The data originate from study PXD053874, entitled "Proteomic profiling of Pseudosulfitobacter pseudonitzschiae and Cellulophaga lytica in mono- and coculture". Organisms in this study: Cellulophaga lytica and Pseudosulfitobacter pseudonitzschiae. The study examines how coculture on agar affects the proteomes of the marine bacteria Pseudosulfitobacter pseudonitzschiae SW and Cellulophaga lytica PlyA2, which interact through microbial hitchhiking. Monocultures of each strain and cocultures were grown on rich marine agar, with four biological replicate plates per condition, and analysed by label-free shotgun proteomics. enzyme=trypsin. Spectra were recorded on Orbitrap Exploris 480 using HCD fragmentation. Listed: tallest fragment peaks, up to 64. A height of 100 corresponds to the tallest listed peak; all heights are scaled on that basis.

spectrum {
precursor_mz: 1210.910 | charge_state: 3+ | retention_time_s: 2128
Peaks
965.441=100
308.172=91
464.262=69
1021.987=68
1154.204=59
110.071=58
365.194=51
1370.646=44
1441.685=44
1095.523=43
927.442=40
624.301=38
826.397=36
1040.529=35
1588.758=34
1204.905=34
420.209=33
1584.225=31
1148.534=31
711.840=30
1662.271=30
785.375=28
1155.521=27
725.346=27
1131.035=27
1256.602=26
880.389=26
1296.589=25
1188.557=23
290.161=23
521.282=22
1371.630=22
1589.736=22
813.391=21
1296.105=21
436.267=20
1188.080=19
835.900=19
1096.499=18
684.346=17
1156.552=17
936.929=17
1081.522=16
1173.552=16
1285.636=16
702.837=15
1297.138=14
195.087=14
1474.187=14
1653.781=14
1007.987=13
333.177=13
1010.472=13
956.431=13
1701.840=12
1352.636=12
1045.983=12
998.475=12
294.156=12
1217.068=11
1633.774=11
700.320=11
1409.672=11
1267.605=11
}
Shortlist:
- AVHGVGYEGQSLSHFTGSDIFANTDLTTTGFSGEK | very high
Molecular formula: C159H236N42O56
Intensity explained: 82%
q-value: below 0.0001
Source protein: Secretion system C-terminal sorting domain-containing protein (Celly_1734, F0RBD6)
Position in protein: 134-168
Observed mass: 3629.708 Da
Residues the ladder does not order: A1-V2, G9-Q10, S11-L12, G17-D19, T24-D25, G30-F31, G33-K35
Fragment assignments:
- 333.18: y3
- 420.21: y4
- 624.30: y6
- 725.35: y7
- 826.40: y8
- 927.44: y9
- 1040.53: y10
- 1256.60: y12
- 1370.65: y13
- 1441.69: y14
- 1588.76: y15
- 1701.84: y16
- 1173.55: y22++
- 1217.07: y23++
- 1409.67: y27++
- 1474.19: y28++
- 1584.23: y30++
- 1633.77: y31++
- 1662.27: y32++
- 1154.20: y33+++
- 308.17: b3
- 365.19: b4
- 464.26: b5
- 521.28: b6
- 684.35: b7
- 813.39: b8
- 998.48: b10
- 711.84: b14++
- 785.38: b15++
- 835.90: b16++
- 965.44: b19++
- 1021.99: b20++
- 1095.52: b21++
- 1131.04: b22++
- 1296.11: b25++
- 1352.64: b26++
- 1096.50: y21-NH3++
- 290.16: b3-H2O
- 1267.61: b13-H2O
- 702.84: b14-H2O++
- 1653.78: b16-NH3
- 956.43: b19-H2O++
- 436.27: a5
- 1204.91: precursor-H2O+++
- 195.09: int HG
- 294.16: int VHG
- 110.07: imm(H)